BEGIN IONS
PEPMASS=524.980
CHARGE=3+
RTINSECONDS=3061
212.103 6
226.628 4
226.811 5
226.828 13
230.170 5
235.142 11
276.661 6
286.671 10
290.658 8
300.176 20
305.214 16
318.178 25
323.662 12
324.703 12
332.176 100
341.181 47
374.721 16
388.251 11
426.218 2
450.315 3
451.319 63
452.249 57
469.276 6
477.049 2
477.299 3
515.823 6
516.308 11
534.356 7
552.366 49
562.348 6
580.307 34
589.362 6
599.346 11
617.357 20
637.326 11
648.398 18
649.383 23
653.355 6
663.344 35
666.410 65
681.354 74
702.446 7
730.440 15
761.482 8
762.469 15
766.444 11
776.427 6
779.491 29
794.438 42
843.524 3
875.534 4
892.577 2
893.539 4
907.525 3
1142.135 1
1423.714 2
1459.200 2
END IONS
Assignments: tag ion (305.214), y3-H2O(2+) (324.703), y1 (451.319), b1 (452.249), b2-CH4SO (516.308), y2-H2O (534.356), y2 (552.366), b2 (580.307), b3-CH4SO (617.357), y3-H2O (648.398), y3-NH3 (649.383), a3 (653.355), b3-H2O (663.344), y3 (666.410), b3 (681.354), b4-CH4SO (730.440), y4-H2O (761.482), y4-NH3 (762.469), a4 (766.444), b4-H2O (776.427), y4 (779.491), b4 (794.438), b5-CH4SO (843.524), y5 (892.577), b5 (907.525)
Best candidate: [TMTpro]-M[Oxidation]QTIINTK[TMTpro]
ID confidence: secure, 99%
PTMs: a TMTpro tag on the N-terminus, oxidation on M1 and a TMTpro tag on K8
Chemical formula: C56[13C]14H123N13[15N]4O20S
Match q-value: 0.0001
Protein match: Alkyl hydroperoxide reductase C (ahpC, Q6MK92)
Position in protein: 1-8
Species: Bdellovibrio bacteriovorus
Measured neutral mass: 1571.918 Da
Order not fixed by the main ion series: none

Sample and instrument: Source species: Bdellovibrio bacteriovorus HD100. Peptides were produced with trypsin as the protease. Instrument | Orbitrap Fusion Lumos.